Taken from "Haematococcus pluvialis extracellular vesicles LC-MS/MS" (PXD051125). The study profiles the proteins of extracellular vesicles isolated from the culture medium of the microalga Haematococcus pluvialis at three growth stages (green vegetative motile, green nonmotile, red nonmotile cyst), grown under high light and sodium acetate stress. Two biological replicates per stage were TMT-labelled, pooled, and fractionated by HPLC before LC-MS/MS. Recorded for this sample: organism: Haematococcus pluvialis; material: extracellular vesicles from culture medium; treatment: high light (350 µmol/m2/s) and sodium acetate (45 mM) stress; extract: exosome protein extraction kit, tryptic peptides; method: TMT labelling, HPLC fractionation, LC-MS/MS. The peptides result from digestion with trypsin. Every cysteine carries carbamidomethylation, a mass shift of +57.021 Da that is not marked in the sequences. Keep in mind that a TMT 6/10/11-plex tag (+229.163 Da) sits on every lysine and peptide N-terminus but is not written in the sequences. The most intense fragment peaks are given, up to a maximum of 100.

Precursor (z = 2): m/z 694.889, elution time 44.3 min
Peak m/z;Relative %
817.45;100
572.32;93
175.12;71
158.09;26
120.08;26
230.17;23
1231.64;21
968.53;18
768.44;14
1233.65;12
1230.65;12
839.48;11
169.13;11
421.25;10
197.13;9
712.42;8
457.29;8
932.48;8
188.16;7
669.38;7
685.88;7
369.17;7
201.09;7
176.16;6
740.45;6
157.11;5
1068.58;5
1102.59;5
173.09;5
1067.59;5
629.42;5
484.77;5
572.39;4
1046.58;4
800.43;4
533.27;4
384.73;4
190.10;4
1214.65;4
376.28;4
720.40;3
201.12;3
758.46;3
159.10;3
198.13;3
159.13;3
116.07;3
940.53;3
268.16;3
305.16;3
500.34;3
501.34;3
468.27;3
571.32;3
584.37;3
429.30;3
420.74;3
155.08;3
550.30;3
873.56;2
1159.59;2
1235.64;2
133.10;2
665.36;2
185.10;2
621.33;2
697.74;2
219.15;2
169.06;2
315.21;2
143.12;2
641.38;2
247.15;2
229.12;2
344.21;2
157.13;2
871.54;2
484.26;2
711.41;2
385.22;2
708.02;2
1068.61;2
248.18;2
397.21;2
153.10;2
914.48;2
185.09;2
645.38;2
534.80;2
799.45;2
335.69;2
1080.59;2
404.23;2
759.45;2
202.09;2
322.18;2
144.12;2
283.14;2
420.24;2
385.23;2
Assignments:
ion	m/z
y1 +R	175.12
y2 +F	322.18
y3 +V	421.25
y4 +E	550.30
y5 +A	621.33
y6 +V	720.40
y7 +P	817.45
y8 +D	932.48
y10 +GL	1102.59
b2 +GG	344.21
b3 +L	457.29
b4 +D	572.32
b5 +P	669.38
b6 +V	768.44
b7 +A	839.48
b8 +E	968.53
b9 +V	1067.59
b10 +F	1214.65
y1-H2O	157.11
y1-NH3	158.09
y2-NH3	305.16
y3-NH3	404.23
y4-NH3	533.27
y7-H2O	799.45
y7-NH3	800.43
y8-H2O	914.48
a3	429.30
a5	641.38
a6	740.45
a8	940.53
precursor-H2O++	685.88
int PV-CO	169.13
int AE-CO	173.09
int PV	197.13
int AE	201.09
int VF-CO	219.15
int VF	247.15
int PVA	268.16
int PVAE	397.21
imm(F)	120.08
cleaved tag	230.17
y1-NH3 13C	159.10
ID: GGLDPVAEVFR (0.99)
Modifications: only the fixed ones
Calculated mass: 1387.7663 Da
Intensity explained: 72%
Bond coverage: 10 of 10
Order not shown by the fragments: none